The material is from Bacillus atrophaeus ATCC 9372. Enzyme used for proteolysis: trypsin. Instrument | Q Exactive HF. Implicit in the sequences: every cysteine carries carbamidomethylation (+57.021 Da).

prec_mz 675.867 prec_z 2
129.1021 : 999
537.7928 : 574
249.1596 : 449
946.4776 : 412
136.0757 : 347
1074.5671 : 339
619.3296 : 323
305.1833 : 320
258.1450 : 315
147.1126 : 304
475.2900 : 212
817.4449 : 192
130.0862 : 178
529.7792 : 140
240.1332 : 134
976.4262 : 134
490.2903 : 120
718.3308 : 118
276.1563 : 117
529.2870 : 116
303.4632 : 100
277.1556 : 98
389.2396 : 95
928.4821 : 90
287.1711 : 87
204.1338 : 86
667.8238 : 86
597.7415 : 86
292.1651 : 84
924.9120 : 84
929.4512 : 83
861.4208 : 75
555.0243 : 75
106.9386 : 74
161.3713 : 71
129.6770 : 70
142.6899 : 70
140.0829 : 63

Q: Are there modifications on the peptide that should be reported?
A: No, there is none to report.

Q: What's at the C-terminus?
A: K, that is, lysine.

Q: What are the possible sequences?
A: LYKENNVTIEK
Match probability: 99%

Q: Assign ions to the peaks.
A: {"y(1)-H2O": 129.1021, "y(9)^2": 537.7928, "a(2)": 249.1596, "y(8)": 946.4776, "imm(Y)": 136.0757, "y(9)": 1074.5671, "y(10)^2": 619.3296, "y(2)-H2O": 258.1450, "y(1)": 147.1126, "y(7)": 817.4449, "y(1)-NH3": 130.0862, "b(9)-NH3^2": 529.7792, "y(4)": 490.2903, "y(2)": 276.1563, "b(9)-H2O^2": 529.2870, "b(2)": 277.1556, "y(3)": 389.2396, "y(8)-H2O": 928.4821, "YK internal": 292.1651, "y(8)-NH3": 929.4512}

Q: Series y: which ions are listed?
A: y1, y2, y3, y4, y7, y8, y9 and y10.

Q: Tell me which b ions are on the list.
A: b2.

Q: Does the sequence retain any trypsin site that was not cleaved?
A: Yes: after K3 (1 in all).

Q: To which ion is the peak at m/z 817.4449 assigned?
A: Identity of m/z 817.4449: y(7) - the last 7 residues (NNVTIEK), charge 1+.